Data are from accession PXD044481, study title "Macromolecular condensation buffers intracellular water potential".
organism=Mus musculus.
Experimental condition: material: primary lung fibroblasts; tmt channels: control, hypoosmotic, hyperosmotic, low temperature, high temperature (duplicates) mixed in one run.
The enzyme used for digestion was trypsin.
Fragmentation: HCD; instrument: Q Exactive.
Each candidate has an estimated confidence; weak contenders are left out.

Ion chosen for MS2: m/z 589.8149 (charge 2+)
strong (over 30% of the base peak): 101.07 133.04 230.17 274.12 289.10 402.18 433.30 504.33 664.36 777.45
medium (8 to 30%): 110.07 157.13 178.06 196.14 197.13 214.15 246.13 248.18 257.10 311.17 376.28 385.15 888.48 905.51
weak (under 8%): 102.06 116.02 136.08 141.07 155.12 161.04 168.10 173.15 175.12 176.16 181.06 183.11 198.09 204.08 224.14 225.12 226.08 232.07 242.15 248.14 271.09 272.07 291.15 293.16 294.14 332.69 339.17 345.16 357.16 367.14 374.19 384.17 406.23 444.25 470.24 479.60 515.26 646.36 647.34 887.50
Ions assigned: 664.36 [y4]; 433.30 [y2]; 504.33 [y3]; 274.12 [b2]; 101.07 [imm Q]; 777.45 [y5]; 230.17 [cleaved tag]; 289.10 [int C(cam)Q]; 402.18 [b3]; 133.04 [imm C(cam)]; 376.28 [y1]; 246.13 [a2]; 214.15 [int QL-CO]; 905.51 [y6]; 385.15 [b3-NH3]; 888.48 [y6-NH3]; 242.15 [int QL]; 647.34 [y4-NH3]; 384.17 [b3-H2O]; 204.08 [int C(cam)A-CO]; 374.19 [a3]; 515.26 [b4]; 345.16 [int LC(cam)A]; 232.07 [int C(cam)A]; 332.69 [y4++]; 646.36 [y4-H2O]
Candidate peptides:
1. LC(cam)QLC(cam)AGK(tmt) - 99%
Formula: C46[13C]4H88N13[15N]O14S2; Theoretical neutral mass: 1177.6150 Da; Matched intensity: 76%; Bonds covered: 6 of 7; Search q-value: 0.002; Residues whose order the peaks leave open: L1-C2